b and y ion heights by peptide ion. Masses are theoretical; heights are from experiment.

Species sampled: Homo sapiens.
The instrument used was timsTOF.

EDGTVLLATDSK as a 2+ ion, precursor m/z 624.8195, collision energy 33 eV
• 349.172 -- 100 = y(3)
• 403.146 -- 34 = b(4)
• 450.219 -- 72 = y(4)
• 502.214 -- 86 = b(5)
• 521.257 -- 70 = y(5)
• 615.298 -- 86 = b(6)
• 634.341 -- 96 = y(6)
• 728.383 -- 25 = b(7)
• 747.425 -- 72 = y(7)
• 846.493 -- 37 = y(8)
• 947.541 -- 27 = y(9)
• 1004.562 -- 27 = y(10)
• 1119.589 -- 20 = y(11)

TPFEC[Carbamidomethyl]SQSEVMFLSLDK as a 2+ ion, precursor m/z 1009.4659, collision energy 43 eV
• 375.224 -- 100 = y(3)
• 462.256 -- 29 = y(4)
• 475.219 -- 47 = b(4)
• 635.249 -- 46 = b(5)
• 722.408 -- 63 = y(6)
• 850.340 -- 50 = b(7)
• 853.449 -- 65 = y(7)
• 937.372 -- 85 = b(8)
• 1081.560 -- 55 = y(9)
• 1165.483 -- 71 = b(10)
• 1168.592 -- 37 = y(10)
• 1296.524 -- 42 = b(11)

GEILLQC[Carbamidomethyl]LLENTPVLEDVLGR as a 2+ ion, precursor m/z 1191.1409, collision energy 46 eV
• 345.224 -- 100 = y(3)
• 413.239 -- 83 = b(4)
• 444.293 -- 90 = y(4)
• 654.382 -- 61 = b(6)
• 900.515 -- 75 = y(8)
• 997.568 -- 53 = y(9)
• 1169.623 -- 39 = b(10)
• 1212.658 -- 38 = y(11)

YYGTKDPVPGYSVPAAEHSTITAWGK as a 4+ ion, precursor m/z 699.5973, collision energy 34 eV
• 327.134 -- 53 = b(2)
• 413.193 -- 65 = b(7)++
• 461.251 -- 35 = y(4)
• 485.203 -- 19 = b(4)
• 500.764 -- 59 = y(9)++
• 562.298 -- 56 = y(5)
• 613.298 -- 38 = b(5)
• 675.382 -- 23 = y(6)
• 684.849 -- 63 = y(13)++
• 728.325 -- 38 = b(6)
• 734.383 -- 19 = y(14)++
• 777.899 -- 31 = y(15)++
• 825.378 -- 100 = b(7)
• 859.431 -- 25 = y(16)++
• 863.462 -- 23 = y(8)
• 887.942 -- 22 = y(17)++
• 924.446 -- 26 = b(8)
• 936.468 -- 42 = y(18)++
• 1000.521 -- 34 = y(9)
• 1078.520 -- 34 = b(10)
• 1200.601 -- 23 = y(11)
• 1368.691 -- 15 = y(13)
• 1467.759 -- 15 = y(14)

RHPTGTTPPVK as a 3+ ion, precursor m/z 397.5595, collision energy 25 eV
• 246.638 -- 97 = b(4)++
• 294.167 -- 35 = b(2)
• 343.234 -- 39 = y(3)
• 350.205 -- 99 = y(7)++
• 376.196 -- 100 = b(7)++
• 424.722 -- 56 = b(8)++
• 440.287 -- 33 = y(4)
• 449.256 -- 53 = y(9)++
• 541.334 -- 59 = y(5)
• 549.289 -- 50 = b(5)
• 642.382 -- 37 = y(6)
• 650.337 -- 37 = b(6)
• 699.404 -- 16 = y(7)
• 751.385 -- 72 = b(7)
• 800.451 -- 48 = y(8)
• 897.504 -- 23 = y(9)

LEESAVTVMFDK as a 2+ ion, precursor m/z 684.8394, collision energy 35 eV
• 243.134 -- 25 = b(2)
• 262.140 -- 23 = y(2)
• 372.177 -- 76 = b(3)
• 409.208 -- 72 = y(3)
• 459.209 -- 53 = b(4)
• 530.246 -- 20 = b(5)
• 540.249 -- 34 = y(4)
• 629.314 -- 32 = b(6)
• 639.317 -- 87 = y(5)
• 730.362 -- 25 = b(7)
• 740.365 -- 51 = y(6)
• 829.430 -- 14 = b(8)
• 839.433 -- 80 = y(7)
• 910.470 -- 38 = y(8)
• 960.471 -- 41 = b(9)
• 997.502 -- 100 = y(9)
• 1107.539 -- 17 = b(10)
• 1126.545 -- 35 = y(10)
• 1222.566 -- 22 = b(11)
• 1255.588 -- 20 = y(11)

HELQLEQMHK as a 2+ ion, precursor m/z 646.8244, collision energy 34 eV
• 267.109 -- 90 = b(2)
• 284.172 -- 57 = y(2)
• 380.193 -- 93 = b(3)
• 508.251 -- 100 = b(4)
• 543.271 -- 98 = y(4)
• 621.336 -- 49 = b(5)
• 785.397 -- 38 = y(6)
• 878.437 -- 63 = b(7)
• 1009.477 -- 28 = b(8)
• 1026.540 -- 45 = y(8)
• 1146.536 -- 49 = b(9)
• 1155.583 -- 37 = y(9)